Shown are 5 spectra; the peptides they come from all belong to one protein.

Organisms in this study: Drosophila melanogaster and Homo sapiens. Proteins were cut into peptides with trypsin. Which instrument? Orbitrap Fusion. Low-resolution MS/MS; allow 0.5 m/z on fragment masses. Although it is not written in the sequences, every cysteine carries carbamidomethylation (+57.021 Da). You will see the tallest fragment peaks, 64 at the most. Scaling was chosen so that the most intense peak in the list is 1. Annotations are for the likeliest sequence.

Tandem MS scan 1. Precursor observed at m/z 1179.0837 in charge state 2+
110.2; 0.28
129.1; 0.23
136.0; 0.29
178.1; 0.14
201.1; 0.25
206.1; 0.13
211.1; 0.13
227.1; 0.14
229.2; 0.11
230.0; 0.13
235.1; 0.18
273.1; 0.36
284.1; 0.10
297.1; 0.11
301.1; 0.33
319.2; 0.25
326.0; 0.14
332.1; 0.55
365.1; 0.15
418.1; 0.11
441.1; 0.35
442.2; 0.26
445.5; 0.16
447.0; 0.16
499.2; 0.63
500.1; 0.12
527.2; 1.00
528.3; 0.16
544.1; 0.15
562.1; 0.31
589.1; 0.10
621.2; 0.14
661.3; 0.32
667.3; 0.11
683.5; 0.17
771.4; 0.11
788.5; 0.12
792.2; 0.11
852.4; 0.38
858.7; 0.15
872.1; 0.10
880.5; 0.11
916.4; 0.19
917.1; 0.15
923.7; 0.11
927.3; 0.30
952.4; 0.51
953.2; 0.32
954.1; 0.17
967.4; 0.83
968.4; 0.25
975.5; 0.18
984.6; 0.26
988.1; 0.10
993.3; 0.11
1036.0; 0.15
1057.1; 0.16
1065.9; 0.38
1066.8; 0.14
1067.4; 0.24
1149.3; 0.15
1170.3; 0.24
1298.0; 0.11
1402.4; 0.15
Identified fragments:
- 129.1: y1-H2O
- 136.0: Imm-Y
- 227.1: b2
- 332.1: y3
- 499.2: a4
- 527.2: b4
- 528.3: b4 isotope
- 544.1: y5-H2O
- 562.1: y5
- 661.3: y6
- 771.4: y7-H2O
- 852.4: b7
- 952.4: y8
- 953.2: y8 isotope
- 967.4: b8
- 968.4: b8 isotope
- 984.6: y17 2+
- 1057.1: y18-H2O 2+
- 1065.9: y18 2+
- 1067.4: y9
- 1170.3: prec-H2O 2+
Plausible peptides:
  LIYHPLDDPLLDYQVDDGQK (prob. 99%)

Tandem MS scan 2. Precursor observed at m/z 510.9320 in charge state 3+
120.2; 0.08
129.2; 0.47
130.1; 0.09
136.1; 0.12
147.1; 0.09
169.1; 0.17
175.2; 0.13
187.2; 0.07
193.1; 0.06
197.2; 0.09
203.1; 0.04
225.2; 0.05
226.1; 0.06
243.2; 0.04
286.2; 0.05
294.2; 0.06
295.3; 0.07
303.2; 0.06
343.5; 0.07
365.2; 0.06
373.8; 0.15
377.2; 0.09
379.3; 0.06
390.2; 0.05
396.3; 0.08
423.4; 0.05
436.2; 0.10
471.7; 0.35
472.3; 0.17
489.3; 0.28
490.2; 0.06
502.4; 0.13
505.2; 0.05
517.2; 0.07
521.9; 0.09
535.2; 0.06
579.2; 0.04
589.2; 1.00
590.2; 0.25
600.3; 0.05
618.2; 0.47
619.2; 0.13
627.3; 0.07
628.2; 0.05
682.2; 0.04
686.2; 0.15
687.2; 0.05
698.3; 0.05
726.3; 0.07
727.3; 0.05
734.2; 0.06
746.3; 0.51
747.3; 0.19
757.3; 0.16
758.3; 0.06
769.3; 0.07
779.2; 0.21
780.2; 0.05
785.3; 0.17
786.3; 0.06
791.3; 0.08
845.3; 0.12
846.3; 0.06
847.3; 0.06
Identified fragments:
- 136.1: Imm-Y
- 175.2: y1
- 193.1: a2
- 303.2: y2
- 373.8: y5 2+
- 377.2: b3
- 423.4: y6 2+
- 471.7: y7 2+
- 489.3: y3
- 490.2: y3 isotope
- 521.9: b9 2+
- 589.2: b5
- 590.2: b5 isotope
- 600.3: y4-H2O
- 618.2: y4
- 619.2: y4 isotope
- 686.2: b6
- 687.2: b6 isotope
- 746.3: y5
- 747.3: y5 isotope
- 785.3: b7
- 786.3: b7 isotope
- 845.3: y6
- 846.3: y6 isotope
Plausible peptides:
  GYRPDPVKEWQR (prob. 99%)

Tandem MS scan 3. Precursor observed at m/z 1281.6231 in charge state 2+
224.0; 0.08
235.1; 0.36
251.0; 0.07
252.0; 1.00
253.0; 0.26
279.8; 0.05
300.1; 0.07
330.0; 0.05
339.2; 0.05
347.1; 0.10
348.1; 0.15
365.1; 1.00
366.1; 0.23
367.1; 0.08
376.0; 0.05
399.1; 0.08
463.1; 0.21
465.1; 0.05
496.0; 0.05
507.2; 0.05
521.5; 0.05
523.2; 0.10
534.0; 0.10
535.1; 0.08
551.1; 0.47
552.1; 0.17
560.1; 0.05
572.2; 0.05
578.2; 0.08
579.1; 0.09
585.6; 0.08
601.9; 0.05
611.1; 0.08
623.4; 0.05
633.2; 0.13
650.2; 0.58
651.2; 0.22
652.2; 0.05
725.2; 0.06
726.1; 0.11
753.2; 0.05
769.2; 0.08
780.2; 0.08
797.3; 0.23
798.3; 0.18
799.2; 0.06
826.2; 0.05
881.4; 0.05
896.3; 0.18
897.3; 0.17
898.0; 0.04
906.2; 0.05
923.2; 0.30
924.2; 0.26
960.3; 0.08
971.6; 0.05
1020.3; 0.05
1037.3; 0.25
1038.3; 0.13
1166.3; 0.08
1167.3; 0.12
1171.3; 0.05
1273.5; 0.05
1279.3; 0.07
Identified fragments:
- 224.0: a2
- 235.1: b2-NH3
- 252.0: b2
- 347.1: b3-H2O
- 348.1: b3-NH3
- 365.1: b3
- 366.1: b3 isotope
- 376.0: y3
- 463.1: y4
- 523.2: a4
- 534.0: b4-NH3
- 551.1: b4
- 552.1: b4 isotope
- 560.1: y5-H2O
- 578.2: y5
- 633.2: b5-NH3
- 650.2: b5
- 651.2: b5 isotope
- 725.2: y6
- 780.2: b6-NH3
- 797.3: b6
- 826.2: y7
- 896.3: b7
- 906.2: y8-NH3
- 923.2: y8
- 1020.3: y9-NH3
- 1037.3: y9
- 1038.3: y9 isotope
- 1166.3: y10
Plausible peptides:
  NHLWVFVNCLIENPTFDSQTK (prob. 99%)

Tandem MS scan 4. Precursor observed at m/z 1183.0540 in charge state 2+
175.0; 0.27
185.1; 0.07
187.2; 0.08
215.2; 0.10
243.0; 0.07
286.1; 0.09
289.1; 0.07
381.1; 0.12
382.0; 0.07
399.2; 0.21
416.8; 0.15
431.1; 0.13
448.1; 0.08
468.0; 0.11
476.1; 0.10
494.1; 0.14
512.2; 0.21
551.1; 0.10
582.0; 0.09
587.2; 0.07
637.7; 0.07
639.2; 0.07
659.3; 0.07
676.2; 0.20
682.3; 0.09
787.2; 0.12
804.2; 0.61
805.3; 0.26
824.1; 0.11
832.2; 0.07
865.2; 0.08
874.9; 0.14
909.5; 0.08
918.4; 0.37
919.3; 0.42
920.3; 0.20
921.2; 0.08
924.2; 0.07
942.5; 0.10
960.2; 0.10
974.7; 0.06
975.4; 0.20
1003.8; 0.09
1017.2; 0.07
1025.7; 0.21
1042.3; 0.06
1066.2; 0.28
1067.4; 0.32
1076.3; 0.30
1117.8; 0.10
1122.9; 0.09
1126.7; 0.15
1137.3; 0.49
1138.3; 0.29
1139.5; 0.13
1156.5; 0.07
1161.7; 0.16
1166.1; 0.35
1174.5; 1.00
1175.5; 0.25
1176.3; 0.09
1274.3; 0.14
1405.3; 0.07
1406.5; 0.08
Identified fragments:
- 175.0: y1
- 187.2: a2
- 215.2: b2
- 399.2: b4-H2O
- 431.1: y3-NH3
- 448.1: y3
- 512.2: b5-H2O
- 637.7: y10 2+
- 659.3: y5-NH3
- 676.2: y5
- 787.2: y6-NH3
- 804.2: y6
- 805.3: y6 isotope
- 832.2: b8
- 874.9: y14 2+
- 918.4: y15 2+
- 919.3: y7
- 920.3: y7 isotope
- 960.2: b9
- 974.7: y16 2+
- 1066.2: y8
- 1076.3: y18 2+
- 1137.3: y9
- 1138.3: y9 isotope
- 1274.3: y10
- 1405.3: y11
Plausible peptides:
  LTTTLSTNQMHAFDQNNCLR (prob. 99%)

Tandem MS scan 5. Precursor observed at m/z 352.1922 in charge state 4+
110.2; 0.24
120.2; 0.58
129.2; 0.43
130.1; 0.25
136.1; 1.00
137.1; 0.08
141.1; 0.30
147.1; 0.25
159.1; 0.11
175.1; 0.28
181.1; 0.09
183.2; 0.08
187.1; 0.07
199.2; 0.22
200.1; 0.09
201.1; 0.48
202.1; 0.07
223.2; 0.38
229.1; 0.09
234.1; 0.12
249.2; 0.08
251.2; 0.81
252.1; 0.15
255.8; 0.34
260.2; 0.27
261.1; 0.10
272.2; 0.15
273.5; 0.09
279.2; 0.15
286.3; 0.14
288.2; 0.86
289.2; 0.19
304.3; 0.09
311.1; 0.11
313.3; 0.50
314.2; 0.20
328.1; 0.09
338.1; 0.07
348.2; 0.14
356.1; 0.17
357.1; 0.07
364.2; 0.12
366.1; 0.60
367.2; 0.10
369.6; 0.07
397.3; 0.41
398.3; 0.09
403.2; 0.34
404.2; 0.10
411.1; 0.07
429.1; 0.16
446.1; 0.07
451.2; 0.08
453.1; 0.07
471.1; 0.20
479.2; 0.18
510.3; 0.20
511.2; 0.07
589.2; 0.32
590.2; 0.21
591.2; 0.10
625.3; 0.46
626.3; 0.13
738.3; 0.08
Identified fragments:
- 120.2: Imm-F
- 129.2: y1-H2O
- 136.1: Imm-Y
- 147.1: y1
- 199.2: y3 2+
- 234.1: a2
- 255.8: y4 2+
- 260.2: y2
- 313.3: y5 2+
- 397.3: y3
- 398.3: y3 isotope
- 451.2: y7 2+
- 510.3: y4
- 511.2: y4 isotope
- 625.3: y5
- 626.3: y5 isotope
- 738.3: y6
Plausible peptides:
  NFKDYIDLHIK (prob. 99%)

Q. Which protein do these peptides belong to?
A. DNA topoisomerase 2 (Top2, P15348, Drosophila melanogaster).

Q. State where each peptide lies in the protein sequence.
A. NFKDYIDLHIK (247-257), NHLWVFVNCLIENPTFDSQTK (339-359), LIYHPLDDPLLDYQVDDGQK (796-815), LTTTLSTNQMHAFDQNNCLR (973-992), GYRPDPVKEWQR (1063-1074).

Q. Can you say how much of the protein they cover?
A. Covered residues: 84/1447 (6%).